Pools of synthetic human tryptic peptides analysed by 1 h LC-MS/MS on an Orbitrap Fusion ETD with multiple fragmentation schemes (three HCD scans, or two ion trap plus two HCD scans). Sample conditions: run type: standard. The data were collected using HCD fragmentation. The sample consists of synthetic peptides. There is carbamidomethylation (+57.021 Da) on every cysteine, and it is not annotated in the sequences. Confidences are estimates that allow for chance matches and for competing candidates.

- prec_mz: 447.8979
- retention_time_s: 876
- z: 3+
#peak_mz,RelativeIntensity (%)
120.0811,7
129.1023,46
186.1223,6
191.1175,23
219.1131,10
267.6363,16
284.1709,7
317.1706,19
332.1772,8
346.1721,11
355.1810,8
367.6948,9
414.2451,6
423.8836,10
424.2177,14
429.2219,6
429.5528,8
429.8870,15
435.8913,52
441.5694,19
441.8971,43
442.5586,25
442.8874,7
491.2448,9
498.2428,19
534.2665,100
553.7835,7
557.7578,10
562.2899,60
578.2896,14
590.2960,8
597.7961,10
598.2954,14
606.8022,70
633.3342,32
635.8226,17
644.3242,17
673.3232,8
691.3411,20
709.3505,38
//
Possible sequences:
* AFKSSSTVSYHK	99%
Modified residues: none
Elemental formula: C60H92N16O19
Calculated mass: 1340.6725 Da
Mass error: -0.4 ppm
Bonds covered: 8 of 11
Residues whose order the peaks leave open: S9-Y10
Annotation:
284.1709	y2
534.2665	y4
267.6363	y4++
633.3342	y5
317.1706	y5++
367.6948	y6++
498.2428	y9++
562.2899	y10++
635.8226	y11++
424.2177	y11+++
219.1131	b2
709.3505	b7
355.1810	b7++
598.2954	b11++
129.1023	y1-H2O
429.2219	y3-H2O
590.2960	b6-H2O
691.3411	b7-H2O
346.1721	b7-H2O++
191.1175	a2
441.8971	prec-H2O+++
120.0811	immonium F